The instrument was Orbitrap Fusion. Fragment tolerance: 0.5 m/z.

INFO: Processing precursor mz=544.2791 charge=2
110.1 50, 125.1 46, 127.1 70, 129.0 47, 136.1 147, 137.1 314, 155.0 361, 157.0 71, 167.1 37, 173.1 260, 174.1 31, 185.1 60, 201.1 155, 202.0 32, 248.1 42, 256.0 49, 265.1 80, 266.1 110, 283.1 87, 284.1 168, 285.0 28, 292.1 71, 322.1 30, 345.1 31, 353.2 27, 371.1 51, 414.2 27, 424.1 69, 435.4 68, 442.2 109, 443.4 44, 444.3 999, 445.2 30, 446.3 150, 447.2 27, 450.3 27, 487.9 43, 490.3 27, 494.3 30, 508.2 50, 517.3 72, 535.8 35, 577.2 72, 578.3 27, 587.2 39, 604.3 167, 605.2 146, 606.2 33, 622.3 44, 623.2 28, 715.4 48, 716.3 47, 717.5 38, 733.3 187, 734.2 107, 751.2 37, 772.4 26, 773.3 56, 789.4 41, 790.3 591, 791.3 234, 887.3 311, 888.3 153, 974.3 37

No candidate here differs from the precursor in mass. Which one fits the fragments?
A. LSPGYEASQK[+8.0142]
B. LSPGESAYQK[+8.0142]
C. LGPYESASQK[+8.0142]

Result: B, LSPGESAYQK[+8.0142].

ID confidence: 99%
Fragment ions: 136.1 immonium Y | 137.1 y1-H2O+ | 155.0 y1+ | 173.1 a2+ | 201.1 b2+ | 265.1 y2-H2O+ | 266.1 y2-NH3+ | 283.1 y2+ | 444.3 y8++ | 446.3 y3+ | 447.2 y3+ iso1 | 517.3 y4+ | 587.2 y5-NH3+ | 604.3 y5+ | 715.4 y6-H2O+ | 733.3 y6+ | 734.2 y6+ iso1 | 772.4 y7-H2O+ | 773.3 y7-NH3+ | 790.3 y7+ | 791.3 y7+ iso1 | 887.3 y8+ | 888.3 y8+ iso1 | 974.3 y9+